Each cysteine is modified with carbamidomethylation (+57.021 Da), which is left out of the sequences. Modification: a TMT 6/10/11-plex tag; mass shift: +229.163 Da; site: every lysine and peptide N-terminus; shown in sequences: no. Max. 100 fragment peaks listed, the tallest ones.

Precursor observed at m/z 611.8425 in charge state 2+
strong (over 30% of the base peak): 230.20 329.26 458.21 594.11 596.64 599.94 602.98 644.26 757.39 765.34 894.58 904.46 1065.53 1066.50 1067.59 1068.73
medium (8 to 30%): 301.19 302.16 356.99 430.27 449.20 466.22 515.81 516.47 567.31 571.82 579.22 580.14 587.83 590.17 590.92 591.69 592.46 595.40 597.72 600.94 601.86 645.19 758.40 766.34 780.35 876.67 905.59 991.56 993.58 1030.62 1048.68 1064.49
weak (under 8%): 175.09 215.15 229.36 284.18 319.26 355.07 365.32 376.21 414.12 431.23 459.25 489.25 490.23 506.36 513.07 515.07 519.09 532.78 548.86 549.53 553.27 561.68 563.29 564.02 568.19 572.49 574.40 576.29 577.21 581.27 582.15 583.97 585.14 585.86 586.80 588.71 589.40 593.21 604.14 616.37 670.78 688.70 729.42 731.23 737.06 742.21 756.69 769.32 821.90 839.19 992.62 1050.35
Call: VEWIFSGR - firm
Chemical formula: C55[13C]4H88N13[15N]O14 | Share of listed intensity explained: 48% | Bonds covered: 7 of 7 | From protein: Junctional adhesion molecule-like (JAML, Q86YT9) | Position in protein: 168-175 | Protein's organism: Homo sapiens | Observed mass: 1221.670 Da | Residues the ladder does not order: none
Annotation: 175.09 -> y1, 215.15 -> y2-17, 301.19 -> a1, 319.26 -> y3, 329.26 -> b1, 430.27 -> a2, 449.20 -> y4-17, 458.21 -> b2, 459.25 -> b2 13C, 466.22 -> y4, 579.22 -> y5, 602.98 -> parent-18^2, 616.37 -> a3, 644.26 -> b3, 645.19 -> b3 13C, 757.39 -> b4, 758.40 -> b4 13C, 765.34 -> y6, 766.34 -> y6 13C, 894.58 -> y7, 904.46 -> b5, 905.59 -> b5 13C, 991.56 -> b6, 992.62 -> b6 13C, 1030.62 -> b7-18, 1048.68 -> b7

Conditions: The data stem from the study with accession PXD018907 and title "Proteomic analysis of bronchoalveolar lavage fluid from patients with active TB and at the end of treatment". The sample originates from Homo sapiens. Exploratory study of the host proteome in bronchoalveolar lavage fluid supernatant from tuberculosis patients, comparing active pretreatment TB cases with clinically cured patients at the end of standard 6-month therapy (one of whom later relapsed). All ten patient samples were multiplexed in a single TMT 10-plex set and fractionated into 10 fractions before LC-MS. Enzyme used for proteolysis: trypsin. MS instrument: Orbitrap Fusion Lumos | fragmentation: CID. Low-resolution MS/MS; allow 0.5 m/z on fragment masses.